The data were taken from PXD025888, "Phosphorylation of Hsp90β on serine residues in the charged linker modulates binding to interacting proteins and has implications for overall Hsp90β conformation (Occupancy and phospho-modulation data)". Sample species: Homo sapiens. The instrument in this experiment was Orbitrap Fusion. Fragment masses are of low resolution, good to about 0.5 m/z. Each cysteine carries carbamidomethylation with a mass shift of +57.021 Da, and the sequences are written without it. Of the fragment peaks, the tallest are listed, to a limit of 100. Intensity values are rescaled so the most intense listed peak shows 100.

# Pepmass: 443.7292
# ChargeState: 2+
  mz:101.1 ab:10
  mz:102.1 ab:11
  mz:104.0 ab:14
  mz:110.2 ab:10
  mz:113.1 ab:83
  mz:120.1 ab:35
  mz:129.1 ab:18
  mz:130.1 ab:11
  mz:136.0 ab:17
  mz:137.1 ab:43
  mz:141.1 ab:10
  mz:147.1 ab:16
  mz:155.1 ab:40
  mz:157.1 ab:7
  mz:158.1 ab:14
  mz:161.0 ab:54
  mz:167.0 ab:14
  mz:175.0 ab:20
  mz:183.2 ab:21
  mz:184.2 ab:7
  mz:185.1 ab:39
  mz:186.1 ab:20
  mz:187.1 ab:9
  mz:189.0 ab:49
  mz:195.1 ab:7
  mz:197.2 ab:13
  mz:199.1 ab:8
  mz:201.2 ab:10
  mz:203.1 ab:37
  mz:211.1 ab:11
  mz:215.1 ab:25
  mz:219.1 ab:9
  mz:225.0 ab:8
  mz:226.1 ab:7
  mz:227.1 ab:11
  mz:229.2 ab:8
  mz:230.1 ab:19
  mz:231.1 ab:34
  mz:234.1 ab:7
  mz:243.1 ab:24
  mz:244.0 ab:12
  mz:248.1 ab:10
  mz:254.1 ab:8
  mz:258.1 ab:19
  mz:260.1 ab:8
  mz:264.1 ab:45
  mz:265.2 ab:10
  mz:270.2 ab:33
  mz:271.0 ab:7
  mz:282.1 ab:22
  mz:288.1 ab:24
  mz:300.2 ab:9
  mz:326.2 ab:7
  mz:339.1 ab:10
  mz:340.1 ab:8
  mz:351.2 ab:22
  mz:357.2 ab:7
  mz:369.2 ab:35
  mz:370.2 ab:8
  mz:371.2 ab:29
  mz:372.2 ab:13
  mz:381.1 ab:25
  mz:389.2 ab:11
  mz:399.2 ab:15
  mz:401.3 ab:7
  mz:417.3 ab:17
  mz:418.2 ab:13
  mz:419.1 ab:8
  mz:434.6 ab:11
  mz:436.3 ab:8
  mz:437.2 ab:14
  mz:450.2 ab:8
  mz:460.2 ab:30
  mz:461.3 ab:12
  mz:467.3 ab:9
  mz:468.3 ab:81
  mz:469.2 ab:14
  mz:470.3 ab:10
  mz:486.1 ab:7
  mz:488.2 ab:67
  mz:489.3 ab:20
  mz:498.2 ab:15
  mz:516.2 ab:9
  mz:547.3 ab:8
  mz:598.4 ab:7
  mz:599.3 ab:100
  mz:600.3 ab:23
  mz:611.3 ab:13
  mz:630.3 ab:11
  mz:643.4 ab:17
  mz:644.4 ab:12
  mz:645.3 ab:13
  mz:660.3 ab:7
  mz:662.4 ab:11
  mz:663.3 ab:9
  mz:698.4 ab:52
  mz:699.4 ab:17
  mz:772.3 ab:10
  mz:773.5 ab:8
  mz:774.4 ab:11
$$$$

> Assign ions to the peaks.
104.0 (immonium M); 161.0 (a2); 185.1 (y1); 189.0 (b2); 260.1 (a3); 264.1 (y2-H2O); 270.2 (b3-H2O); 282.1 (y2); 288.1 (b3); 351.2 (y3-H2O); 369.2 (y3); 370.2 (y3 M+1); 401.3 (b4-H2O); 434.6 (parent-H2O^2+); 450.2 (y4-H2O); 468.3 (y4); 469.2 (y4 M+1); 599.3 (y5); 600.3 (y5 M+1); 698.4 (y6); 699.4 (y6 M+1)

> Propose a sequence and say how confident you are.
GMVMVSPR(+10) - 0.99

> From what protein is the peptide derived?
GTP-binding protein 1 (GTPBP1, O00178), residues 476 to 483.